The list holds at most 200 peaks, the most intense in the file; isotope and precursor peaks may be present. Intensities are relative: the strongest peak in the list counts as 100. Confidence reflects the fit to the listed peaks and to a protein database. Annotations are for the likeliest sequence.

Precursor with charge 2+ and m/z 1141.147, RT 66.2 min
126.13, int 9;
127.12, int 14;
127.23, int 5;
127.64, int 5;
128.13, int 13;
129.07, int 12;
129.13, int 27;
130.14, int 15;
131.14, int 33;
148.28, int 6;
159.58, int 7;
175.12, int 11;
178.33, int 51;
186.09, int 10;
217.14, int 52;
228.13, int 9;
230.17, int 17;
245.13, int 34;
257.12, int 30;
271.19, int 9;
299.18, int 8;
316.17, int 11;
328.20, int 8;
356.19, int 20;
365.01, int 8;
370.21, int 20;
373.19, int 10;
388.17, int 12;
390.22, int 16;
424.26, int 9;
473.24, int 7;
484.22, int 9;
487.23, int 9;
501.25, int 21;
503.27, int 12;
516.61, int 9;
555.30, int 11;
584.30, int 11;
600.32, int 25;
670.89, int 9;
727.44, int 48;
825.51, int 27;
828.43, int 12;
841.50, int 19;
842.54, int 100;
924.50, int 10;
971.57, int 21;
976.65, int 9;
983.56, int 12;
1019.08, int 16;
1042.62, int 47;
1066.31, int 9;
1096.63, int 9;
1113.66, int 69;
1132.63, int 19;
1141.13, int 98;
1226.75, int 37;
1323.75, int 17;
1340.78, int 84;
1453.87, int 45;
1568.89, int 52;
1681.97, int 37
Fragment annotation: reporter ion (126.13), reporter ion (127.12), reporter ion (128.13), AG internal (129.07), reporter ion (129.13), reporter ion (130.14), reporter ion (131.14), y1 (175.12), GQ internal (186.09), a2 (217.14), QV internal (228.13), intact tag (230.17), b2 (245.13), AGQ internal (257.12), b3 (316.17), AGQV internal (356.19), IAGQ internal (370.21), b4 (373.19), b5-NH3 (484.22), b5 (501.25), b6 (600.32), y10^2 (670.89), y11^2 (727.44), y5-NH3 (825.51), b8 (828.43), y13^2 (841.50), y5 (842.54), b9-NH3 (924.50), y6 (971.57), y16^2 (983.56), y17^2 (1019.08), y7 (1042.62), y8-NH3 (1096.63), y8 (1113.66), precursor-NH3^2 (1132.63), y9 (1226.75), y10-NH3 (1323.75), y10 (1340.78), y11 (1453.87), y12 (1568.89), y13 (1681.97)
What it could be: {"MIAGQVLDINLAAEPK[+229.1629]VNR": 0.99}
Modified residues: a TMT 6/10/11-plex tag on K16 | Formula: C97[13C]4H174N27[15N]O29S | Matched intensity: 77% | Bonds covered: 14 of 18 | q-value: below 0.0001 | Protein match: Heterogeneous nuclear ribonucleoproteins C1/C2 (HNRNPC, P07910) | Protein positions: 74-92 | Residues the ladder does not order: M1-I2, P15-N18

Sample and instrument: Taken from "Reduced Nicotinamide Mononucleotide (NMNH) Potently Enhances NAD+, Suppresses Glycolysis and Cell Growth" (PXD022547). The analysed material came from Homo sapiens. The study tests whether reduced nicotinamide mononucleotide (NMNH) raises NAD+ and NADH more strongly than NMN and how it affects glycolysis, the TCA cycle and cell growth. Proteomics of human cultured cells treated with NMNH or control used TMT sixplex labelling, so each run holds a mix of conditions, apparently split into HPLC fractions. The sample: material: cultured cells. Proteins were cut into peptides with trypsin. MS2 spectra: HCD, acquired on Orbitrap Fusion Lumos.